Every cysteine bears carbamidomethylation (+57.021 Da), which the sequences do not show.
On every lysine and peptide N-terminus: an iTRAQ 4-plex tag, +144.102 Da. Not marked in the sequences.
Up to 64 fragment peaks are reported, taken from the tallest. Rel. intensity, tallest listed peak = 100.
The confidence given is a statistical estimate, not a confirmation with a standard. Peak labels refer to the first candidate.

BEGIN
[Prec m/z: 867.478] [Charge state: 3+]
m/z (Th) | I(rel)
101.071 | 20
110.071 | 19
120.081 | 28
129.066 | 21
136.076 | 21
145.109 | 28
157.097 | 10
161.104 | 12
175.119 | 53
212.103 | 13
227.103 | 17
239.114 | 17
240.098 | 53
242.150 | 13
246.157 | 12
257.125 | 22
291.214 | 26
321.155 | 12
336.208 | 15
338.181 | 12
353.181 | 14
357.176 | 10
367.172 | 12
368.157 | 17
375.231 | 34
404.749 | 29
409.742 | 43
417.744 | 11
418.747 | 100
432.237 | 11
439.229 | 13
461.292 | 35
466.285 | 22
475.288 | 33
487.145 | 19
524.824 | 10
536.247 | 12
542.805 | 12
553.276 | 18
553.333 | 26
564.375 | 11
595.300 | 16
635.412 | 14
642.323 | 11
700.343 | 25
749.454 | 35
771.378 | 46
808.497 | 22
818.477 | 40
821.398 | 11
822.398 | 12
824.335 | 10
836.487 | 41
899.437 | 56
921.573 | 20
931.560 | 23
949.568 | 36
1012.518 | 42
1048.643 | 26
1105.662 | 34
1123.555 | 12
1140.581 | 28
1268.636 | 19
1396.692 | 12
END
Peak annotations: y1 = 175.119; y2 = 338.181; y3 = 439.229; y4 = 553.276; y5 = 700.343; y6 = 771.378; y7 = 899.437; y8 = 1012.518; y9 = 1140.581; y10 = 1268.636; y11 = 1396.692; b2 = 564.375; b3 = 635.412; b4 = 749.454; b4 2+ = 375.231; b5 = 836.487; b5 2+ = 418.747; b6 = 949.568; b6 2+ = 475.288; b7 = 1048.643; b7 2+ = 524.824; b8 = 1105.662; b8 2+ = 553.333; y2-NH3 = 321.155; y4-NH3 = 536.247; y9-NH3 = 1123.555; b5-H2O = 818.477; b5-H2O 2+ = 409.742; b6-H2O = 931.560; b6-H2O 2+ = 466.285; a5 = 808.497; a6 = 921.573; internal VG = 157.097; internal QL = 242.150; internal QQ = 257.125; imm(Q) = 101.071; imm(F) = 120.081; imm(Y) = 136.076; tag ion = 145.109
Top hit: KFANSLVGVQQQLQAFNTYR
Probability: 99%
Backbone bonds with an ion: 18 of 19
Protein match: Spectrin beta chain, non-erythrocytic 1 (Sptbn1, Q62261)
Protein positions: 329-348
Protein's organism: Mus musculus
Measured neutral mass: 2599.412 Da
Residues the ladder does not order: K1-F2

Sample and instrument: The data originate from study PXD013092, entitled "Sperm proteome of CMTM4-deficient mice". Sample source (organism): Mus musculus. Experimental condition: material: sperm; itraq mix: Cmtm4 knockout and wild type. The digest was prepared with trypsin. The peptides were measured on Q Exactive.